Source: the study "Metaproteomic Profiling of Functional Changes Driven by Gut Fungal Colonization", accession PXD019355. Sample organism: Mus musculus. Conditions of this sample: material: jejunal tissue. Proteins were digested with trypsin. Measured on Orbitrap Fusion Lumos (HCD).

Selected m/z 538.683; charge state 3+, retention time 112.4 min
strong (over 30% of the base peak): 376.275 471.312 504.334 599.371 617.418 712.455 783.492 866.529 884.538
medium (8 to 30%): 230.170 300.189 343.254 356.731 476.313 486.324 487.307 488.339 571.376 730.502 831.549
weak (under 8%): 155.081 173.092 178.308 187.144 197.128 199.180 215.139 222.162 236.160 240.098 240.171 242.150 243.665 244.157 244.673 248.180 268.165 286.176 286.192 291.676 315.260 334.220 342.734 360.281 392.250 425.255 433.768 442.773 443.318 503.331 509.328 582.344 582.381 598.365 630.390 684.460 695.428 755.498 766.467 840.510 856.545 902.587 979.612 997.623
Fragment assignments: 376.275 (y1), 504.334 (y2), 617.418 (y3), 730.502 (y4), 831.549 (y5), 902.587 (y6), 343.254 (b1), 471.312 (b2), 599.371 (b3), 712.455 (b4), 783.492 (b5), 884.538 (b6), 997.623 (b7), 486.324 (y2-H2O), 487.307 (y2-NH3), 244.157 (y2-NH3^2+), 582.344 (b3-NH3), 695.428 (b4-NH3), 766.467 (b5-NH3), 866.529 (b6-H2O), 979.612 (b7-H2O), 315.260 (a1), 443.318 (a2), 571.376 (a3), 684.460 (a4), 755.498 (a5), 856.545 (a6), 155.081 (AT-H2O internal), 173.092 (AT internal), 187.144 (TL-CO internal), 197.128 (TL-H2O internal), 215.139 (TL internal), 242.150 (QL internal), 268.165 (LAT-H2O internal), 286.176 (LAT internal), 230.170 (intact tag)
Best match: (+229.16)-LQQLATLIQK(+229.16)
Conf.: 99%
PTMs: a TMT 6/10/11-plex tag on the N-terminus and a TMT 6/10/11-plex tag on K10
Molecular formula: C68[13C]8H134N16[15N]2O19
Matched intensity: 84%
Bonds covered: 9 of 9
Protein: Unconventional myosin-Ia (Myo1a, O88329)
Protein positions: 697-706